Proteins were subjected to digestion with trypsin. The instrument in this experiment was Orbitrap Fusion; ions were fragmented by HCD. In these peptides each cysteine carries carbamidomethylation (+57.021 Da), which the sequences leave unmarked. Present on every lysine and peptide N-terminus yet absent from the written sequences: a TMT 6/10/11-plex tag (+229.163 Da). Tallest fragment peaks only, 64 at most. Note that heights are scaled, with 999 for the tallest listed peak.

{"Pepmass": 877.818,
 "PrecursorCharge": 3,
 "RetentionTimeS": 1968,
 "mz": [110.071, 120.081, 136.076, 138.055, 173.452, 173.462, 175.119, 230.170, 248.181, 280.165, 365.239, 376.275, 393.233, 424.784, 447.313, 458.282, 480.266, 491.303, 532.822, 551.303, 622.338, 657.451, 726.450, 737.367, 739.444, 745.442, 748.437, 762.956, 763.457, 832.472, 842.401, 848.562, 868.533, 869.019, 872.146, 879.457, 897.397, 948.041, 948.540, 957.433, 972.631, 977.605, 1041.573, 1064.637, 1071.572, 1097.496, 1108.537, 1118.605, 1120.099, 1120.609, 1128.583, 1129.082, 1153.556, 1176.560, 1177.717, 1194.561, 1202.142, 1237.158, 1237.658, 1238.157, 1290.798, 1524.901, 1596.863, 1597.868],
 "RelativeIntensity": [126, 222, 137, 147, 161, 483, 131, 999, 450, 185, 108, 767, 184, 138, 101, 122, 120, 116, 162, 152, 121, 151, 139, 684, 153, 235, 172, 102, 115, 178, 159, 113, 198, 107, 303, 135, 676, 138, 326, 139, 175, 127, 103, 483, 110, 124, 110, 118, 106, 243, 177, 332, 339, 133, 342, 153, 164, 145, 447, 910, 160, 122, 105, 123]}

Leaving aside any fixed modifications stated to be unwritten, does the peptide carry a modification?
No reportable modification.

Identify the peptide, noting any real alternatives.
YSAADCPLSFLISEKDK, very high, 99%

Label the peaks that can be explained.
120.081: F immonium | 136.076: Y immonium | 230.170: whole tag | 365.239: a1 | 376.275: y1 | 393.233: b1 | 424.784: y3^2+ | 480.266: b2 | 491.303: y2 | 532.822: y5^2+ | 551.303: b3 | 622.338: b4 | 737.367: b5 | 762.956: y9^2+ | 763.457: y9^2+ 13C | 848.562: y3 | 872.146: precursor-NH3^3+ | 897.397: b6 | 948.041: y12^2+ | 977.605: y4 | 1064.637: y5 | 1120.099: y16^2+ | 1120.609: y16^2+ 13C | 1128.583: b16^2+ | 1129.082: b16^2+ 13C | 1176.560: b9-H2O | 1177.717: y6 | 1194.561: b9 | 1290.798: y7 | 1524.901: y9

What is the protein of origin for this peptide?
Transcription regulator protein BACH1 (BACH1, O14867), residues 641 to 657.